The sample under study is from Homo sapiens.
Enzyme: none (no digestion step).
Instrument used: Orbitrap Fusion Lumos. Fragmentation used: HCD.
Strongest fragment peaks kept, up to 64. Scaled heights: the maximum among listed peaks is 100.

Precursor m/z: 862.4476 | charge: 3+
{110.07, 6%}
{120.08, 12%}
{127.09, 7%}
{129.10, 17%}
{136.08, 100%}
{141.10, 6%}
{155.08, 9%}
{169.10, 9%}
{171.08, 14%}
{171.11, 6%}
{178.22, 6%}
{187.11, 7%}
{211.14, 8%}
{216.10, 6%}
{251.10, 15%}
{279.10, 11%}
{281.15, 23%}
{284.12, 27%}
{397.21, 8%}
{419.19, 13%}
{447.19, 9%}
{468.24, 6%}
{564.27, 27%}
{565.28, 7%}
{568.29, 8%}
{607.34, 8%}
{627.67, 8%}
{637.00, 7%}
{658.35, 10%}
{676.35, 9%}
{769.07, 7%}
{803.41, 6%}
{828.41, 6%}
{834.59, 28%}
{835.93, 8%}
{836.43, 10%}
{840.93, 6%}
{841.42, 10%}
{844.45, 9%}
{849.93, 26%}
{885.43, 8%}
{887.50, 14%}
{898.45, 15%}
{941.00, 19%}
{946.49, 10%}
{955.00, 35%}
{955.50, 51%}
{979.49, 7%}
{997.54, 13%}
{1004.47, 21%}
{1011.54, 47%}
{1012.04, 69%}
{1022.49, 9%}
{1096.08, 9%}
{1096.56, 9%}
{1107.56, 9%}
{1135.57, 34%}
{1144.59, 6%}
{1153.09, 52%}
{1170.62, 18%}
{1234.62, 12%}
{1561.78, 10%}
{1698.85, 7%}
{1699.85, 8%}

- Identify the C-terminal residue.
  That is valine (V).

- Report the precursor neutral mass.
  Multiplying (m/z − 1.00728) by 3 gives a neutral mass of 2584.321 Da.

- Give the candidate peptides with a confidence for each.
  IGENVDEKHLPTLDHPIIPADYV
Match confidence: 99%

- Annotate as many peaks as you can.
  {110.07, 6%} [Imm-H]
{120.08, 12%} [?]
{127.09, 7%} [?]
{129.10, 17%} [?]
{136.08, 100%} [Imm-Y]
{141.10, 6%} [int. PA-CO]
{155.08, 9%} [?]
{169.10, 9%} [int. PA]
{171.08, 14%} [?]
{171.11, 6%} [b2]
{178.22, 6%} [?]
{187.11, 7%} [?]
{211.14, 8%} [int. LP]
{216.10, 6%} [?]
{251.10, 15%} [int. DY-CO]
{279.10, 11%} [int. DY]
{281.15, 23%} [y2]
{284.12, 27%} [int. PAD]
{397.21, 8%} [int. IPAD]
{419.19, 13%} [?]
{447.19, 9%} [int. PADY]
{468.24, 6%} [?]
{564.27, 27%} [y5]
{565.28, 7%} [?]
{568.29, 8%} [b10++]
{607.34, 8%} [int. PIIPAD]
{627.67, 8%} [?]
{637.00, 7%} [?]
{658.35, 10%} [?]
{676.35, 9%} [?]
{769.07, 7%} [?]
{803.41, 6%} [?]
{828.41, 6%} [?]
{834.59, 28%} [?]
{835.93, 8%} [?]
{836.43, 10%} [?]
{840.93, 6%} [b15-H2O++]
{841.42, 10%} [b15-NH3++]
{844.45, 9%} [?]
{849.93, 26%} [b15++]
{885.43, 8%} [b8]
{887.50, 14%} [y8]
{898.45, 15%} [b16++]
{941.00, 19%} [?]
{946.49, 10%} [b17-NH3++]
{955.00, 35%} [b17++]
{955.50, 51%} [b17++ isotope]
{979.49, 7%} [?]
{997.54, 13%} [?]
{1004.47, 21%} [b9-H2O]
{1011.54, 47%} [b18++]
{1012.04, 69%} [b18++ isotope]
{1022.49, 9%} [b9]
{1096.08, 9%} [?]
{1096.56, 9%} [?]
{1107.56, 9%} [?]
{1135.57, 34%} [b10]
{1144.59, 6%} [b21-NH3++]
{1153.09, 52%} [b21++]
{1170.62, 18%} [?]
{1234.62, 12%} [b22++]
{1561.78, 10%} [b14]
{1698.85, 7%} [b15]
{1699.85, 8%} [b15 isotope]